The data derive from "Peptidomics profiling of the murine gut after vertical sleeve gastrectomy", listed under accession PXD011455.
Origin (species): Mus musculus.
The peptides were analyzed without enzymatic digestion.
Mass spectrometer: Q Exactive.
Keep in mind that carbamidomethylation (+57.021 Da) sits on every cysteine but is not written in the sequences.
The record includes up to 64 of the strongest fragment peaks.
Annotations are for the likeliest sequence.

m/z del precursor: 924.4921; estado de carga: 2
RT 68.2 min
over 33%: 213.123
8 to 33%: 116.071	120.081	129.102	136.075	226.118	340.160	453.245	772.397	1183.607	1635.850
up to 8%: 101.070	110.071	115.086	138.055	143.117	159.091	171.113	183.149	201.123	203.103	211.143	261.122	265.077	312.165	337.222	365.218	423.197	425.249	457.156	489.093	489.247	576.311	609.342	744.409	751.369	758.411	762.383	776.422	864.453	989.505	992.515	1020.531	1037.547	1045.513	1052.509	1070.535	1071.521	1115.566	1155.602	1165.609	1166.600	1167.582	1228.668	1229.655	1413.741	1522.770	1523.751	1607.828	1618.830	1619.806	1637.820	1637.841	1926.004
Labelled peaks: 116.07 = y1, 213.12 = y2, 261.12 = b2, 772.40 = b7, 1070.54 = b10, 1183.61 = b11, 1522.77 = b14, 1635.85 = b15, 1052.51 = b10-H2O, 1165.61 = b11-H2O, 1166.60 = b11-NH3, 1618.83 = b15-NH3, 744.41 = a7, 183.15 = int PI-CO, 201.12 = int SL, 211.14 = int PI, 226.12 = int PQ, 340.16 = int PQN, 365.22 = int PGPI, 453.25 = int LPQN, 576.31 = int PGPIPN, 609.34 = int PFPGPI, 101.07 = immonium Q, 120.08 = immonium F, 136.08 = immonium Y
Ranked matches:
1) YPFPGPIPNSLPQNIPP, strong
Molecular formula: C89H130N20O23
Calculated mass: 1846.9618 Da
Error: +4.3 ppm
Protein: Beta-casein (CSN2, P02666)
Residues: 75-91
Taxon: Bos taurus
Residues whose order the peaks leave open: Y1-P2, F3-I7, P8-S10, P12-N14